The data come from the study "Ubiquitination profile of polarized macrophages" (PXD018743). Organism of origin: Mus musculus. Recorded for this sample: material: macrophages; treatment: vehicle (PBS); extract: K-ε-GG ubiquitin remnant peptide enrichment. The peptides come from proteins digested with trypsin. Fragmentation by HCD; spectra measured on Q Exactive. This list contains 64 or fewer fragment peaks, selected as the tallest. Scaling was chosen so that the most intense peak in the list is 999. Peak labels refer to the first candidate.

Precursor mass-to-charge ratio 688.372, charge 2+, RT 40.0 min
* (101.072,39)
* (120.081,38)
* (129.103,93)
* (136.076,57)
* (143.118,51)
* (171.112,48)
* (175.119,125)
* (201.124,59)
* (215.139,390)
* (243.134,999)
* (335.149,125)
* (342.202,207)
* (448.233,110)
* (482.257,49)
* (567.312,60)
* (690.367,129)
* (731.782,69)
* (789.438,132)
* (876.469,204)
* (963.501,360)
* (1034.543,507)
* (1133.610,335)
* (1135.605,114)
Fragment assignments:
- y1 +R, 175.119
- y2 +C[Carbamidomethyl], 335.149
- y3 +L, 448.233
- y4 +K[GG], 690.367
- y5 +V, 789.438
- y6 +S, 876.469
- y7 +S, 963.501
- y7 2+, 482.257
- y8 +A, 1034.543
- y9 +V, 1133.610
- y9 2+, 567.312
- b2 +IE, 243.134
- b3 +V, 342.202
- a2, 215.139
- internal VA-CO, 143.118
- internal VA, 171.112
Proposed sequence: IEVASSVK[GG]LC[Carbamidomethyl]R [almost certain]
PTMs: a diglycine remnant of ubiquitin on K8 and carbamidomethylation on C10
Chemical formula: C57H102N18O19S
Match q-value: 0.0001
Protein match: Sarcoplasmic/endoplasmic reticulum calcium ATPase 2 (Atp2a2, O55143)
Organism: Mus musculus
Precursor neutral mass: 1374.729 Da
Residues whose order the peaks leave open: I1-E2